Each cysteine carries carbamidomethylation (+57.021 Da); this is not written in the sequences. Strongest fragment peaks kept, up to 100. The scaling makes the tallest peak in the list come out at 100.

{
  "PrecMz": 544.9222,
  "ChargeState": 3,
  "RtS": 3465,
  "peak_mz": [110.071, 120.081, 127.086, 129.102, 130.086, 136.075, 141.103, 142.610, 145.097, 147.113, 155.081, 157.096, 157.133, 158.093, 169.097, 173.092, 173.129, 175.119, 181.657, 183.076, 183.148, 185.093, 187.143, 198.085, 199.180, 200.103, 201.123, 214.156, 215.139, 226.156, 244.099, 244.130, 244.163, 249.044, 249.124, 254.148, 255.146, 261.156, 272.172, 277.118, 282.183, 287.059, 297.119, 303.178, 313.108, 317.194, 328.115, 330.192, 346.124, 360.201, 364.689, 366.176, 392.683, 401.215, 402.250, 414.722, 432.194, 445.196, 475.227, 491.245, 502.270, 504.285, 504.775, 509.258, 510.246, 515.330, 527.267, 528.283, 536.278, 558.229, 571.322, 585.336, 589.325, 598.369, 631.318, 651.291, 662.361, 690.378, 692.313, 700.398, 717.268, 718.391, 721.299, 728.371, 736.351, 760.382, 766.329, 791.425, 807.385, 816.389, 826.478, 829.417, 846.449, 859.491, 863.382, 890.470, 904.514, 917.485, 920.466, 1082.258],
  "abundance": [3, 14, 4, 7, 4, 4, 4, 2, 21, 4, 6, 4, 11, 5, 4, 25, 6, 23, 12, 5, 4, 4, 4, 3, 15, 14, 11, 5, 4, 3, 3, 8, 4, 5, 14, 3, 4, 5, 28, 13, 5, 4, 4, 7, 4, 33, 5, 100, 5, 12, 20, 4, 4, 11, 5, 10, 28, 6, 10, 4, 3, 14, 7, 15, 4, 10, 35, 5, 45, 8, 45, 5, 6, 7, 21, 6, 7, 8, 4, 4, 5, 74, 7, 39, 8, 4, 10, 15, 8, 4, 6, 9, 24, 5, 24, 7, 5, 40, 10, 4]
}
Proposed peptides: {"FEVTEDPSPGVDGQR": "99%"}
Modified residues: none
Error: +1.2 ppm
Intensity explained: 16%
Cleavages seen: 8 of 14
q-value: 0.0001
Protein's organism: Mycobacterium tuberculosis
Order not fixed by the main ion series: F1-E2, V3-D6, P7-S8, G10-V11
Peak identities: {"120.081": "imm F", "158.093": "y1-NH3", "175.119": "y1", "249.124": "a2", "277.118": "b2", "303.178": "y2", "360.201": "y3", "364.689": "y7++", "475.227": "y4", "631.318": "y6", "721.299": "b6", "728.371": "y7"}

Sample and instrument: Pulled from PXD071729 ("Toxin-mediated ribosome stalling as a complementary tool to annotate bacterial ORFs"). Organism: Mycobacterium tuberculosis H37Rv. Digest: trypsin. MS/MS acquired on Orbitrap Eclipse.